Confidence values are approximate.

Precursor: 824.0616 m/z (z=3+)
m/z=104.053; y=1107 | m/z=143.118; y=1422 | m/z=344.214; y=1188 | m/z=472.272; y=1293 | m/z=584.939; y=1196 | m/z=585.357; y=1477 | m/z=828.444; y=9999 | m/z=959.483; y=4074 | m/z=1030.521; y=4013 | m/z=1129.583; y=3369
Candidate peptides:
* (+229.16)-NQLQDMAVSTGGTVFGDEAMGL (90%)
PTMs: a TMT 6/10/11-plex tag on the N-terminus; Molecular formula: C101[13C]4H169N26[15N]O37S2; Theoretical neutral mass: 2469.1719 Da; From protein: 60 kDa heat shock protein, mitochondrial (hspd1, Q803B0); Position in protein: 311-332; Neutral mass: 2469.163 Da; Termini: one end was not made by the enzyme
Peak labels: b5 828.44 | b6 959.48 | b7 1030.52 | b8 1129.58 | b3 585.36 | b2 472.27 | b1 344.21 | M immonium 104.05

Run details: The sample derives from Danio rerio. Recorded for this sample: material: liver; time: 21 days exposure. The digestion used trypsin. The mass spectrometer used for acquisition was Q Exactive.